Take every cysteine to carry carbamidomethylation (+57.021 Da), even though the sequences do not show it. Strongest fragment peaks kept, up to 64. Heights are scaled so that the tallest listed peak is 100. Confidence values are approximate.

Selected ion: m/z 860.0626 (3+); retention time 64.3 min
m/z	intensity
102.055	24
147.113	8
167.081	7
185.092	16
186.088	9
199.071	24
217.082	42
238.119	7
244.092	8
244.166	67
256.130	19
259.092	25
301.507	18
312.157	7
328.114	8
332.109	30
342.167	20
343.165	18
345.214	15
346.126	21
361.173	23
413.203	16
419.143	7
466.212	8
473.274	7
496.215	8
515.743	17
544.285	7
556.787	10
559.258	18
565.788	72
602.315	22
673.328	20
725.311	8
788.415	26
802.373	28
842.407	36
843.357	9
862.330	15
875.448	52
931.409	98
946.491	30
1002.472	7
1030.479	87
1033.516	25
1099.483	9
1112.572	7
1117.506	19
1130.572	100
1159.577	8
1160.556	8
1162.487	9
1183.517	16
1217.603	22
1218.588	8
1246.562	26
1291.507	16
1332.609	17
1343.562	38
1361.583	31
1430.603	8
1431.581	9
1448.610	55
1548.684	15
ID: RANTTEEEVSEDSPSASSVEQTPK
Probability correct: 99%
Could also be: none close
Theoretical neutral mass: 2577.1678 Da; Precursor mass error: -0.7 ppm; Intensity explained: 80%
Assigned peaks: y11 (1130.572); b8 (931.409); b9 (1030.479); y11++ (565.788); y2 (244.166); b13 (1448.610); y8 (875.448); int SE (217.082); b12-H2O (1343.562); b12 (1361.583); y9 (946.491); int SED (332.109); b7 (802.373); y7 (788.415); b11 (1246.562); y10 (1033.516); int EE (259.092); int SE-H2O (199.071); immonium E (102.055); y5 (602.315); y12 (1217.603); b6 (673.328); int PSA (256.130); b10 (1117.506); int SPSA (343.165); b10++ (559.258); b9++ (515.743); int SP (185.092); y3 (345.214); y11-H2O++ (556.787); b16-H2O++ (843.357); int AN (186.088); b13-NH3 (1431.581); y1 (147.113); b8++ (466.212); b13-H2O (1430.603); y11-H2O (1112.572); y4 (473.274); b5 (544.285); int SEDS (419.143); int PSA-H2O (238.119); int SP-H2O (167.081)

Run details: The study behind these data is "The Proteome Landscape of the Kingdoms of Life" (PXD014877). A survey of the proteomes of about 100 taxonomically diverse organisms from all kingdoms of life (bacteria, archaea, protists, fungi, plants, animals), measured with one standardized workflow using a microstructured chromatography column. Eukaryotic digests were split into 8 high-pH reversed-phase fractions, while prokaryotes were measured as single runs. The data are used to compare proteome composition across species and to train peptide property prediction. Conditions of this sample: organism: Gallus gallus; fraction: high-pH fraction 7. The protease here was trypsin. Tandem mass spectra were obtained on Q Exactive by means of HCD fragmentation.